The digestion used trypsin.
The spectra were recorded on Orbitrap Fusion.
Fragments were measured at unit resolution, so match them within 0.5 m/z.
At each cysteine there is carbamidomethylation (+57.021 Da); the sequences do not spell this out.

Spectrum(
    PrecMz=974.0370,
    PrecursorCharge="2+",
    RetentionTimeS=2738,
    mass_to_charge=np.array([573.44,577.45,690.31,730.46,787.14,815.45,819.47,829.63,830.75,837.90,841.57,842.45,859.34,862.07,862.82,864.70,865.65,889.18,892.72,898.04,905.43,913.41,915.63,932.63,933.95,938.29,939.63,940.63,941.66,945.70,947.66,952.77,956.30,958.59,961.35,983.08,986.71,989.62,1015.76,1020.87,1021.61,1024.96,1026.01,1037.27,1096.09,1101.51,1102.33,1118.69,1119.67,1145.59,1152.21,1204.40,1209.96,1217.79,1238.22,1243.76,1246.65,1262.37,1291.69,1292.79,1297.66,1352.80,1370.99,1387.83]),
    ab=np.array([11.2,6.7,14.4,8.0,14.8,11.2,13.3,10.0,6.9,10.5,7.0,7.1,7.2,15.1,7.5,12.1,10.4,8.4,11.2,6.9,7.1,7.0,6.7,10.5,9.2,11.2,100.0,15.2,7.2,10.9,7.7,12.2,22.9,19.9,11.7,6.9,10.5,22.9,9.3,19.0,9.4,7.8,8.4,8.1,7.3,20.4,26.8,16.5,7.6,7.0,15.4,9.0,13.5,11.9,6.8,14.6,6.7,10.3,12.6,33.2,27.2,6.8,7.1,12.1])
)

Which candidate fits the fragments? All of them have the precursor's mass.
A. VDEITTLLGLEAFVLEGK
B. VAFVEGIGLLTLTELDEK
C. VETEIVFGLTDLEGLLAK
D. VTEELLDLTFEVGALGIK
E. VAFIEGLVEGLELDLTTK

VAFIEGLVEGLELDLTTK (E).

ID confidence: 99%
Peak assignments:
- y5, 577.45
- y6, 690.31
- b7, 730.46
- y7, 819.47
- b8, 829.63
- b8+i, 830.75
- y16(2+), 889.18
- y8, 932.63
- b9, 958.59
- y9, 989.62
- y10, 1118.69
- y10+i, 1119.67
- y11, 1217.79
- b13-18, 1352.80
- y13, 1387.83